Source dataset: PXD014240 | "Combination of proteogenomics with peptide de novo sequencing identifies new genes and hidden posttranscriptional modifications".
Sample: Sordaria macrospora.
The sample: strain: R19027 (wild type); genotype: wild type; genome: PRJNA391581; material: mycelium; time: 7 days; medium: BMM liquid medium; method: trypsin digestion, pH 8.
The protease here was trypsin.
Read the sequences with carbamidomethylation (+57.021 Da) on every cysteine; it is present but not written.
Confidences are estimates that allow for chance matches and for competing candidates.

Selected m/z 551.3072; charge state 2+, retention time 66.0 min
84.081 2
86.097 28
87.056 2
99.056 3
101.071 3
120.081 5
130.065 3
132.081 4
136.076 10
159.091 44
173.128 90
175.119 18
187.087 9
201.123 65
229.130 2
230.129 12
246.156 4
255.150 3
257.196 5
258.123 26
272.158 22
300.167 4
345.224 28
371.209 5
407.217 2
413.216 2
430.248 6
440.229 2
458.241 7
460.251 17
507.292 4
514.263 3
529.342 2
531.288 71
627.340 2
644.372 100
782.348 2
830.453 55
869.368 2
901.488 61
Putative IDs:
1. SLAWLADVAR (high)
Backbone bonds with an ion: 8 of 9; Protein: O-methyltransferase C-terminal domain-containing protein (SMACR_07609, A0A8S8ZZM5); Organism: Sordaria macrospora; Precursor neutral mass: 1100.600 Da
Matched peaks:
- 175.12: y1
- 246.16: y2
- 345.22: y3
- 460.25: y4
- 531.29: y5
- 644.37: y6
- 830.45: y7
- 901.49: y8
- 201.12: b2
- 272.16: b3
- 458.24: b4
- 229.13: y2-NH3
- 514.26: y5-NH3
- 627.34: y6-NH3
- 407.22: y7-NH3++
- 440.23: b4-H2O
- 173.13: a2
- 230.13: int(AW-CO)
- 258.12: int(AW)
- 371.21: int(LAW)
- 86.10: Imm-L/I
- 159.09: Imm-W